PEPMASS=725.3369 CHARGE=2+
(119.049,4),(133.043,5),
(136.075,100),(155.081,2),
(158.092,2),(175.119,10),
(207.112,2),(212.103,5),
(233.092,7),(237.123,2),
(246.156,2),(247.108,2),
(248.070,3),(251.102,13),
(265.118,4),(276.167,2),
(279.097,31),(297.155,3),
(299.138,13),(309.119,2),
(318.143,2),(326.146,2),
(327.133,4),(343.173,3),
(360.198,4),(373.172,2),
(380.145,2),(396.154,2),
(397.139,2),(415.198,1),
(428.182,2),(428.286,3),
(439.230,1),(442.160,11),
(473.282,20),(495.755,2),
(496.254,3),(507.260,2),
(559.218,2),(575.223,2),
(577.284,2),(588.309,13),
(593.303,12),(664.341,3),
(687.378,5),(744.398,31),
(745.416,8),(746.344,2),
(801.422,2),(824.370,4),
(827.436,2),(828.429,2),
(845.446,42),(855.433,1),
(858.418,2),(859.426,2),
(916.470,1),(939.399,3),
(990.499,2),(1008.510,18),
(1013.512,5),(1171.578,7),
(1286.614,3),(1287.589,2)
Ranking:
* YDYYTGVDINAR (confidence 99%)
Chemical formula: C65H92N16O22
Calculated mass: 1448.6572 Da
Matched intensity: 76%
From protein: Maltase-glucoamylase (MGAM, O43451)
Organism: Homo sapiens
Precursor neutral mass: 1448.659 Da
Residues the ladder does not order: Y1-D2
Peak annotations:
136.075 → immonium Y
158.092 → y1-NH3
175.119 → y1
237.123 → internal-YT-CO
246.156 → y2
247.108 → internal-YT-H2O
251.102 → a2
265.118 → internal-YT
279.097 → b2
299.138 → internal-YY-CO
327.133 → internal-YY
343.173 → y3-NH3
360.198 → y3
373.172 → internal-TGVD
428.182 → internal-YYT
442.160 → b3
473.282 → y4
495.755 → y9-H2O++
577.284 → y10-H2O++
588.309 → y5
687.378 → y6
744.398 → y7
827.436 → y8-H2O
845.446 → y8
990.499 → y9-H2O
1008.510 → y9
1171.578 → y10
Looks chimeric with: C[Carbamidomethyl]PPGYIGLSC[Carbamidomethyl]QDC[Carbamidomethyl]APGYTR (3+, m/z 724.65): y2 276.167, y3 439.230, y4 496.254, y5 593.303, y6 664.341, y7 824.370, b8 858.418, y8 939.399

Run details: This sample is of Homo sapiens origin. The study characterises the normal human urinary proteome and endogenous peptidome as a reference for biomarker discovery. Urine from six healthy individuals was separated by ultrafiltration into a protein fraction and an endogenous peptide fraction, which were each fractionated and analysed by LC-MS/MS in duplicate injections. MS/MS fragmentation: HCD.